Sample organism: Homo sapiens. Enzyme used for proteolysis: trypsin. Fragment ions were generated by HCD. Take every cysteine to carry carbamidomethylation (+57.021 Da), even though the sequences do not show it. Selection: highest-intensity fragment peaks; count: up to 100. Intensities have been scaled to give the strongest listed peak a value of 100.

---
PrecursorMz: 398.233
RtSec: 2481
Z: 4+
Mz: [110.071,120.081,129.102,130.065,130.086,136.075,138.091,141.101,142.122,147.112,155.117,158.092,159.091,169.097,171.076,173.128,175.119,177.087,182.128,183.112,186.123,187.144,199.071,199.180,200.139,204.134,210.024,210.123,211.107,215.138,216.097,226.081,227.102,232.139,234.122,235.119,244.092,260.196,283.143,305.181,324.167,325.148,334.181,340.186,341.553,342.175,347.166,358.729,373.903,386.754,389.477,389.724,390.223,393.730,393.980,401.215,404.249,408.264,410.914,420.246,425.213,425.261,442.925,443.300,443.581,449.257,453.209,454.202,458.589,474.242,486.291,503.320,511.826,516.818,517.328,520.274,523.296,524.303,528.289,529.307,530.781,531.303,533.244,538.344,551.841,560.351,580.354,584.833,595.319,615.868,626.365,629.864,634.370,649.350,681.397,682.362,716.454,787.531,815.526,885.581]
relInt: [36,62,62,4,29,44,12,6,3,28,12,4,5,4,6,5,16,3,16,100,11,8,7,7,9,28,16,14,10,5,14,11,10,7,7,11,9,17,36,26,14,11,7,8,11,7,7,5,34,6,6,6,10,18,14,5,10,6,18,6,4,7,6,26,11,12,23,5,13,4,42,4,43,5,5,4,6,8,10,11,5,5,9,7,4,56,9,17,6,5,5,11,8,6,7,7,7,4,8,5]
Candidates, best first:
- QVNEPHIRVLVTGK, 0.99
Modifications: none; Share of listed intensity explained: 43%; Bond coverage: 10 of 13; From protein: Collagen alpha-1(VI) chain (COL6A1, P12109); Location: 977-990
Fragment annotation: 147.112 y1, 204.134 y2, 305.181 y3, 404.249 y4, 517.328 y5, 386.754 y7++, 885.581 y8, 443.300 y8++, 511.826 y9++, 341.553 y9+++, 560.351 y10++, 373.903 y10+++, 342.175 b3, 129.102 y1-H2O, 130.086 y1-NH3, 186.123 y2-H2O, 551.841 y10-NH3++, 615.868 y11-H2O++, 210.123 b2-H2O, 211.107 b2-NH3, 324.167 b3-H2O, 325.148 b3-NH3, 453.209 b4-H2O, 528.289 b9-H2O++, 584.833 b10-H2O++, 634.370 b11-H2O++, 200.139 a2, 393.730 prec-H2O++++, 393.980 prec-NH3++++, 716.454 int. PHIRVL, 110.071 immonium H